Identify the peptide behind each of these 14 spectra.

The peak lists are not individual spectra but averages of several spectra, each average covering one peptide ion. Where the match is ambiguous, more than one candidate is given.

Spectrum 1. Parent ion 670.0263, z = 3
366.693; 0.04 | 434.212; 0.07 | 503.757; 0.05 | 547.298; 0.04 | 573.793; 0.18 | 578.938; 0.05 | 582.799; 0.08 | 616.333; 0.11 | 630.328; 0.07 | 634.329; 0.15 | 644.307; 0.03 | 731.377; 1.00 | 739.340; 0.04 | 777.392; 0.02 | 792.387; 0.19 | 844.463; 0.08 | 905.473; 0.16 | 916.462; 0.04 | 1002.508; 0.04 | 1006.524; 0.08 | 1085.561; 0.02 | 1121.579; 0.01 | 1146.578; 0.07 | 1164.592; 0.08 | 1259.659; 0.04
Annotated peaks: y4 = 434.212, y5 +L = 547.298, y6 +S = 634.329, y7 +P = 731.377, y8 +L = 844.463, b7 = 792.387, b8 +L = 905.473, b9 +T = 1006.524, b9^2 = 503.757, b11 +GT = 1164.592, b11^2 = 582.799, y11-H2O = 1085.561, b11-H2O = 1146.578, b11-H2O^2 = 573.793, b12-H2O = 1259.659, b12-H2O^2 = 630.328
Best hit: LDLQHNALTGTLPSLGAMR [probable, 90%]

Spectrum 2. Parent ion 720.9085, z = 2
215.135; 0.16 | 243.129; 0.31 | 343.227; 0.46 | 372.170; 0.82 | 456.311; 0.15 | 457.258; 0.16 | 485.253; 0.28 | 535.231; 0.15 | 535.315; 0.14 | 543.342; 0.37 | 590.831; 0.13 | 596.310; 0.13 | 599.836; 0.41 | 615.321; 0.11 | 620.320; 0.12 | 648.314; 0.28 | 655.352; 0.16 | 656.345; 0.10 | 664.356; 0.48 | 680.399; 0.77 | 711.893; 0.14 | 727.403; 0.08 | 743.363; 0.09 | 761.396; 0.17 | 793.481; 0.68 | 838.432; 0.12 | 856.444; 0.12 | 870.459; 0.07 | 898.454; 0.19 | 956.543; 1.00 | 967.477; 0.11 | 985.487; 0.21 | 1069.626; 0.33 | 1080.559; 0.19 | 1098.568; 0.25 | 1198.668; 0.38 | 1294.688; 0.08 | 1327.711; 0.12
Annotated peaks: y3 +PVK = 343.227, y4 +L = 456.311, y5 +S = 543.342, y6 +H = 680.399, y7 +L = 793.481, y8 +Y = 956.543, y9 +I = 1069.626, y9^2 = 535.315, y10 +E = 1198.668, y10^2 = 599.836, y11 +E = 1327.711, y11^2 = 664.356, b2 +IE = 243.129, b3 +E = 372.170, b4 +I = 485.253, b5 +Y = 648.314, b6 +L = 761.396, b7 +H = 898.454, b8 +S = 985.487, b9 +L = 1098.568, b11 +PV = 1294.688, y10-H2O^2 = 590.831, y11-H2O^2 = 655.352, b8-H2O = 967.477, b9-H2O = 1080.559, a2 = 215.135, a4 = 457.258, a5 = 620.320, a7 = 870.459, prec-H2O^2 = 711.893, internal-EEIY = 535.231
Best hit: IEEIYLHSLPVK [confident, 99%]

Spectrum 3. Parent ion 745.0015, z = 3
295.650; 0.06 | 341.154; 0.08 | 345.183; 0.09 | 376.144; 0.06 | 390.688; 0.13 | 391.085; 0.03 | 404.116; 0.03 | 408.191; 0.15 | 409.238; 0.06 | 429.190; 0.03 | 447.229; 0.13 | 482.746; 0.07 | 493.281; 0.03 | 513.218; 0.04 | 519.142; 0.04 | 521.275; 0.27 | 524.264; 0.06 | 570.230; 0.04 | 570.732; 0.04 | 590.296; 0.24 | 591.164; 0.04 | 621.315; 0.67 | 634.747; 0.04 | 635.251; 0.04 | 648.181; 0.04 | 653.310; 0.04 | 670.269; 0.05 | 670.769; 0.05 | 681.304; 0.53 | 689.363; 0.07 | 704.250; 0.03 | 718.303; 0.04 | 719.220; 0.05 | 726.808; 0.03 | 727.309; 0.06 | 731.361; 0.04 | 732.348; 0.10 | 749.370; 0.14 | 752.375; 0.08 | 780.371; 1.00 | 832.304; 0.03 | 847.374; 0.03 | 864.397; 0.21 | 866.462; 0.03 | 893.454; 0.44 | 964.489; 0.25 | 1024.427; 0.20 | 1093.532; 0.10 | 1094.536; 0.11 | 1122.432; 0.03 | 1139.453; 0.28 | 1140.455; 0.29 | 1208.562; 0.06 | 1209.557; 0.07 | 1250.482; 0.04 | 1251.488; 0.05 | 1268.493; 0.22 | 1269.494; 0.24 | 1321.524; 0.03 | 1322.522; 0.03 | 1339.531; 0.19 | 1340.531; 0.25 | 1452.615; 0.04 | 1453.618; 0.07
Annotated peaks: y3 +YVK = 409.238, y4 +D = 524.264, y5 +P = 621.315, y8^2 +C[Carbamidomethyl]DQ[Deamidated] = 513.218, y9 +D = 1140.455, y9^2 = 570.732, y10 +E = 1269.494, y10^2 = 635.251, y11 +A = 1340.531, y11^2 = 670.769, y12 +L = 1453.618, y12^2 = 727.309, b4 = 408.191, b5 +L = 521.275, b6 +C[Carbamidomethyl] = 681.304, b6^2 = 341.154, b7 +V = 780.371, b7^2 = 390.688, b8 +L = 893.454, b8^2 = 447.229, b9 +A = 964.489, b9^2 = 482.746, b10 +E = 1093.532, b11 +D = 1208.562, y6-H2O = 732.348, y7-H2O = 847.374, y9-H2O = 1122.432, y10-H2O = 1251.488, y11-H2O = 1322.522, y12-H2O^2 = 718.303, a5 = 493.281, a6 = 653.310, a7 = 752.375, internal-PDY = 376.144, internal-DC[Carbamidomethyl]D = 391.085, internal-LAED = 429.190, b10 13C = 1094.536, b11 13C = 1209.557
Best hit: HAAQLC[Carbamidomethyl]VLAEDC[Carbamidomethyl]DQ[Deamidated]PDYVK [confident, 99%]

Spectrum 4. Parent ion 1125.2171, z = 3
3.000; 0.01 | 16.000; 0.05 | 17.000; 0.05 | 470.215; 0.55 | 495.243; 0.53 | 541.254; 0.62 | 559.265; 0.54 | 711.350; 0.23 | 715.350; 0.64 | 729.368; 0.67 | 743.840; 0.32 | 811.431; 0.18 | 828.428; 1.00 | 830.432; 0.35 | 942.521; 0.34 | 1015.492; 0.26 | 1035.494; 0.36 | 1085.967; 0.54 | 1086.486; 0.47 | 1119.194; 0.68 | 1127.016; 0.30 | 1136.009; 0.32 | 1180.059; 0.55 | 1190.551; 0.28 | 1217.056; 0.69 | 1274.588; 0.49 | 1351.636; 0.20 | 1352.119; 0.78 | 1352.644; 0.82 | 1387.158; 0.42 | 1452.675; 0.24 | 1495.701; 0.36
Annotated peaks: y4 = 495.243, y9 = 1015.492, y13^2 = 715.350, y14^2 +G = 743.840, y20^2 = 1085.967, y22^2 +YV = 1217.056, y25^2 +GVI = 1351.636, y26^2 +A = 1387.158, b8 = 729.368, b9 +V = 828.428, b23^2 = 1180.059, y21-NH3^2 = 1127.016, b8-H2O = 711.350, prec-H2O^3 = 1119.194, y20^2 13C = 1086.486
Best hit: ISALSEAGVIYVMTHDSIGLGEDGPTHQPIEH [probable, 90%]
Source protein: Transketolase, chloroplastic (Q7SIC9) | Taxon: Zea mays

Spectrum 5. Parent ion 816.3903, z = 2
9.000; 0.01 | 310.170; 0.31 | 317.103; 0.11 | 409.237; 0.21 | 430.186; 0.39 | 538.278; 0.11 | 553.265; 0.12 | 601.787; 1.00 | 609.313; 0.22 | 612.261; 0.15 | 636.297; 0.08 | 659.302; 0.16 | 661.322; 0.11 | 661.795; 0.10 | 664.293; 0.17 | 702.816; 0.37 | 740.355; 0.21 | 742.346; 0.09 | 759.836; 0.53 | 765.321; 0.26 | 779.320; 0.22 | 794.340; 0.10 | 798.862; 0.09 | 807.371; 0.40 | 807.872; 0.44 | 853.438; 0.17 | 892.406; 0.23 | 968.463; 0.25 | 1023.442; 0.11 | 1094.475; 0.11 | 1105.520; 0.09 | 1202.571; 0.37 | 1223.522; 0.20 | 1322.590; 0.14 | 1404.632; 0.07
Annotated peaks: y2 +YK = 310.170, y3 +V = 409.237, y4 +E = 538.278, y5 +A = 609.313, y6 +M = 740.355, y7 +I = 853.438, y8 +D = 968.463, y9 +H = 1105.520, y9^2 = 553.265, y10 +P = 1202.571, y10^2 = 601.787, y11^2 +D = 659.302, y12 +S = 1404.632, y12^2 = 702.816, y13^2 +N = 759.836, b4 = 430.186, b6 +PH = 664.293, b7 +D = 779.320, b8 +I = 892.406, b9 +M = 1023.442, b10 +A = 1094.475, b11 +E = 1223.522, b11^2 = 612.261, b12 +V = 1322.590, b12^2 = 661.795, a6 = 636.297, prec-H2O^2 = 807.371, prec-NH3^2 = 807.872, internal-NSD = 317.103
Best hit: INSDPHDIMAEVYK [confident, 99%]

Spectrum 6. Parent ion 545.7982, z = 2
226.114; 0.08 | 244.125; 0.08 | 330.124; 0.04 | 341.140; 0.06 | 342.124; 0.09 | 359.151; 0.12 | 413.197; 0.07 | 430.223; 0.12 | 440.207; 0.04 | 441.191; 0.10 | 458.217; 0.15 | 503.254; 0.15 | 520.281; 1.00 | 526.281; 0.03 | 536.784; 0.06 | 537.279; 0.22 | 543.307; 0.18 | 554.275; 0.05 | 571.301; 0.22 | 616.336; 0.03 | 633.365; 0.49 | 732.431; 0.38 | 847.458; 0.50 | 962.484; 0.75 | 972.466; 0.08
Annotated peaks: y4 = 520.281, y5 +I = 633.365, y6 +V = 732.431, y7 +D = 847.458, y8 +D = 962.484, b2 +KD = 244.125, b3 +D = 359.151, b4 +V = 458.217, b5 +I = 571.301, y4-NH3 = 503.254, y5-NH3 = 616.336, b2-H2O = 226.114, b3-H2O = 341.140, b3-NH3 = 342.124, b4-H2O = 440.207, b4-NH3 = 441.191, b5-NH3 = 554.275, a4 = 430.223, a5 = 543.307, prec-H2O^2 = 536.784, prec-NH3^2 = 537.279, internal-DDV = 330.124
Best hit: KDDVIPTFR [confident, 99%]

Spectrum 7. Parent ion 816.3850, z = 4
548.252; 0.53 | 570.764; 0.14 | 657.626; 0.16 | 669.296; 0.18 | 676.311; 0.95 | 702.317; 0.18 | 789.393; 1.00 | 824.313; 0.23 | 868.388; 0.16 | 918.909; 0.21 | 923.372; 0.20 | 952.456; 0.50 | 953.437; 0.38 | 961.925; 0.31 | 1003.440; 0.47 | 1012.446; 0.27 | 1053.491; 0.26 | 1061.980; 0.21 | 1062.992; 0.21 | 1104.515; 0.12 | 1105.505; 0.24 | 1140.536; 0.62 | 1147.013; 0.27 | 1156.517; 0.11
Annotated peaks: y4 = 548.252, y5 +Q = 676.311, y6 +L = 789.393, y7 +Y = 952.456, y8 +T = 1053.491, y9 +S = 1140.536, y9^2 = 570.764, b7 = 824.313, b8 +V = 923.372, b19^2 = 961.925, b20^2 +T = 1012.446, b21^2 +V = 1061.980, b22^2 +S = 1105.505, b20-H2O^2 = 1003.440, b23-H2O^2 = 1147.013
Best hit: HFDYSSSVGAANRPSASTSTVSTYLQNMQR [probable, 90%]

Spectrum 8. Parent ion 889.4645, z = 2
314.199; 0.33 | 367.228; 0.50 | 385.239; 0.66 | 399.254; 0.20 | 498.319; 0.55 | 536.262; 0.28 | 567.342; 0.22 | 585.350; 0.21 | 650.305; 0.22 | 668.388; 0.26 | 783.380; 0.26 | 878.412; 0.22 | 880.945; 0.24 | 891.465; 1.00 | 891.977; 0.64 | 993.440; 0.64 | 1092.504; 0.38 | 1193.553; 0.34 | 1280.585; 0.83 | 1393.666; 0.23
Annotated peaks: y4 = 536.262, y5 +N = 650.305, y7 +DL = 878.412, y8 +D = 993.440, y9 +V = 1092.504, y10 +T = 1193.553, y11 +S = 1280.585, y12 +I = 1393.666, y14^2 +TA = 783.380, b3 +IVT = 314.199, b4 +A = 385.239, b5 +I = 498.319, b6 +S = 585.350, b4-H2O = 367.228, b6-H2O = 567.342, b7-H2O = 668.388, prec-NH3^2 = 880.945
Best hit: IVTAISTVDDLNYPEK [confident, 99%]

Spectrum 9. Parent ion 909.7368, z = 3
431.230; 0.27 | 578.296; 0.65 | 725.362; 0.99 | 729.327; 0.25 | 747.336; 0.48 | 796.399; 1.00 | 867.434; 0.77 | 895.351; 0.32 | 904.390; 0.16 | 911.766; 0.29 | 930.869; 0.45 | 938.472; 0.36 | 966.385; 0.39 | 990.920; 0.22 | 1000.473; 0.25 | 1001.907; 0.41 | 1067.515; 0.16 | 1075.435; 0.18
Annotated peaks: y3 +QQR = 431.230, y4 +F = 578.296, y5 +F = 725.362, y6 +A = 796.399, y7 +A = 867.434, y8 +A = 938.472, y9 +E = 1067.515, y18^2 = 990.920, b6 = 747.336, b9 +PGV = 1000.473, b16^2 = 895.351, b17^2 +A = 930.869, b18^2 +A = 966.385, b19^2 +A = 1001.907, b20^2 +F = 1075.435, b6-H2O = 729.327
Best hit: LDHFSFPGVGDEDEDEAAAFFQQR [probable, 90%]

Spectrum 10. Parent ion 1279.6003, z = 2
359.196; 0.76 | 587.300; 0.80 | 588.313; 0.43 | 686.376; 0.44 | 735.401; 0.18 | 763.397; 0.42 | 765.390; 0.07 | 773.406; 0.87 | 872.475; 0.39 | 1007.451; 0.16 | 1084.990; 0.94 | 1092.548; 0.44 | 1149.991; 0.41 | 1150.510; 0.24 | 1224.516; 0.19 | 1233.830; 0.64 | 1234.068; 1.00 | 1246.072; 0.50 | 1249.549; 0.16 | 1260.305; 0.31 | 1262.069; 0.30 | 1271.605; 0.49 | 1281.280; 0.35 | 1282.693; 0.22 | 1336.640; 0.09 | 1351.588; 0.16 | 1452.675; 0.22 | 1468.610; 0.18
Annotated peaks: y3 +SPR = 359.196, y5 +EV = 587.300, y6 +V = 686.376, y7 +S = 773.406, y8 +V = 872.475, y10 +GY = 1092.548, y20^2 = 1084.990, b6 = 763.397, b8 +DE = 1007.451, b12 = 1351.588, a6 = 735.401, y5 13C = 588.313
Best hit: LFEPIYDETDGADGYVSVEVSPR [probable, 90%]

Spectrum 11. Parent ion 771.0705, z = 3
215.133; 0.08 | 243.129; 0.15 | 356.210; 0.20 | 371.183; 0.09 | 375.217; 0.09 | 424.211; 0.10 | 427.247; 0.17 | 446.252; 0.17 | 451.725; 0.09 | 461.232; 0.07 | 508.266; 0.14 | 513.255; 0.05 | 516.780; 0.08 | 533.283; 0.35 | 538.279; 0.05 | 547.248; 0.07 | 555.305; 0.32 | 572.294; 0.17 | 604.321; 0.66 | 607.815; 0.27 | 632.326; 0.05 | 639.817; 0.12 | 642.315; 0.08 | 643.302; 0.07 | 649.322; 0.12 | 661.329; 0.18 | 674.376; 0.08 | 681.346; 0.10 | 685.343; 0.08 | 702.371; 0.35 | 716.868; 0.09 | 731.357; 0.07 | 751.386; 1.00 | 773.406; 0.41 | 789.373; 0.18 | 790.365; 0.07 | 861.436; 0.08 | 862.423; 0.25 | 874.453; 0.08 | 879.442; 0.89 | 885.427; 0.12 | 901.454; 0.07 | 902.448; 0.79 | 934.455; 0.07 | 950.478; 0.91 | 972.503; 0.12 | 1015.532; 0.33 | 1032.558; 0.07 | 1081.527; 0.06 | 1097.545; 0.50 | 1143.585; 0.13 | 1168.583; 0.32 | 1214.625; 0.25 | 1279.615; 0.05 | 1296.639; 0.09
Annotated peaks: y3 +LDK = 375.217, y4 +A = 446.252, y5 +S = 533.283, y6 +A = 604.321, y7 +F = 751.386, y8 +Q = 879.442, y9 +A = 950.478, y10 +F = 1097.545, y11 +A = 1168.583, y12 +Q = 1296.639, b2 +LE = 243.129, b3 +L = 356.210, b4 +A = 427.247, b5 +Q = 555.305, b6 +F = 702.371, b7 +A = 773.406, b8 +E = 902.448, b9 +L = 1015.532, b10 +Q = 1143.585, b11 +A = 1214.625, y8-H2O = 861.436, y8-NH3 = 862.423, y12-NH3 = 1279.615, y12-H2O^2 = 639.817, y17-NH3^2 = 934.455, b5-NH3 = 538.279, b6-NH3 = 685.343, b8-NH3 = 885.427, a2 = 215.133, a6 = 674.376, a8 = 874.453, internal-ELQ = 371.183, internal-FAEL = 461.232
Best hit: LELAQFAELQAFAQFASALDK [confident, 99%]
Source protein: ATP synthase subunit alpha, chloroplastic (atpA, P05022) | Taxon: Zea mays

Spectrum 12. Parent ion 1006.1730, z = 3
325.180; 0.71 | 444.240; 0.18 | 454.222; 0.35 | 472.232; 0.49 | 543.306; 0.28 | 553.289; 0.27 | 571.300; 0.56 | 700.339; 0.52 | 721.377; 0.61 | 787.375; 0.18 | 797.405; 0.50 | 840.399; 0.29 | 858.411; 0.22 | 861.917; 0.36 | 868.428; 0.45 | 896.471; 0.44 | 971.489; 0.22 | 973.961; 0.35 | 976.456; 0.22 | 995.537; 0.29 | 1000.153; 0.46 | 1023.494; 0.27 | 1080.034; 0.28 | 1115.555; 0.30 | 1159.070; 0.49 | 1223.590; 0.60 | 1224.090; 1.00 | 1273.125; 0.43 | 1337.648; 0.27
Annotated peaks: y7 = 797.405, y8 +V = 896.471, y9 +V = 995.537, y16^2 = 861.917, y18^2 +SH = 973.961, y19^2 +V = 1023.494, y20^2 +L = 1080.034, y21^2 +A = 1115.555, y22^2 +S = 1159.070, y23^2 +E = 1223.590, y24^2 +V = 1273.125, y25^2 +E = 1337.648, b5 = 472.232, b6 +V = 571.300, b7 +E = 700.339, b8 +S = 787.375, b9 +A = 858.411, b10 +L = 971.489, b16^2 = 840.399, b4-H2O = 325.180, b5-H2O = 454.222, b6-H2O = 553.289, a5 = 444.240, a6 = 543.306, prec-H2O^3 = 1000.153, y23^2 13C = 1224.090
Best hit: IGTAEVESALVSHPQC[Carbamidomethyl]AEAAVVGVEHEVK [probable, 90%]

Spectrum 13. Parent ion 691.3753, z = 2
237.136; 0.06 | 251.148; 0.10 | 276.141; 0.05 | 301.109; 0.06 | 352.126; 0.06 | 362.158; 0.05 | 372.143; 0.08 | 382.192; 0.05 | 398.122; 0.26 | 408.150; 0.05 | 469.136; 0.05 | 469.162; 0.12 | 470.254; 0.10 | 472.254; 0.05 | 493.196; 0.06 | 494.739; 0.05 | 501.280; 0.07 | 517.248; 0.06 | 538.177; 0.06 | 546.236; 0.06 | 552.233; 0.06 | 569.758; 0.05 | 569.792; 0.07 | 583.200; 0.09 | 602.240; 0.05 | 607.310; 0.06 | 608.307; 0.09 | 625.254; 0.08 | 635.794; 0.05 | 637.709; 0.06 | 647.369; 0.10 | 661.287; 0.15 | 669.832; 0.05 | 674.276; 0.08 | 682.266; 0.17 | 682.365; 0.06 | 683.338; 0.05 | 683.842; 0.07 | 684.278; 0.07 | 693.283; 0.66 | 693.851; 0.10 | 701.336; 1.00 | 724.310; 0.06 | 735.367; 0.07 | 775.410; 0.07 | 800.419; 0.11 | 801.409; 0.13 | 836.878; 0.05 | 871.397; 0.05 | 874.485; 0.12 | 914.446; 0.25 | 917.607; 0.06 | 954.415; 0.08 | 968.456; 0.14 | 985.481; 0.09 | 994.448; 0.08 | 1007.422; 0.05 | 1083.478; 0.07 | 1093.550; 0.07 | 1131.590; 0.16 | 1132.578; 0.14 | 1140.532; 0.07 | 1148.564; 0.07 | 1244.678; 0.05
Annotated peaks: y7 = 647.369, y8 +Q = 775.410, y9 +V = 874.485, y11 +EQ = 1131.590, y12 +L = 1244.678, b2 +HL = 251.148, b5 +EQV = 607.310, b6 +Q = 735.367, b10 = 1093.550, prec-H2O^2 = 682.365, y11 13C = 1132.578
Best hit: HLEQVQSSLAAAK [probable, 90%]

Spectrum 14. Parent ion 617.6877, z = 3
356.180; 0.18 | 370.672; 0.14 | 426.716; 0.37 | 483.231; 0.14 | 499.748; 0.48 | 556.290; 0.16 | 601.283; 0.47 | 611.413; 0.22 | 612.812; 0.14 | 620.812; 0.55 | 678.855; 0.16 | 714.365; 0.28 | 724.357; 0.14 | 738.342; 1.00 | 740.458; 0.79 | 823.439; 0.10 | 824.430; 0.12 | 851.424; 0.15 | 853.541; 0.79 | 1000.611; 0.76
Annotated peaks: y5 = 611.413, y6 +E = 740.458, y7 +L = 853.541, y8 +F = 1000.611, b5 = 601.283, b6 +H = 738.342, b7 +L = 851.424, b8^2 +F = 499.748, b9^2 +L = 556.290, b10^2 +E = 620.812, a7 = 823.439
Best hit: IRDTDHLFLELPLLR [probable, 90%]

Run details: The sample was prepared from Zea mays. Which fragmentation method? CID.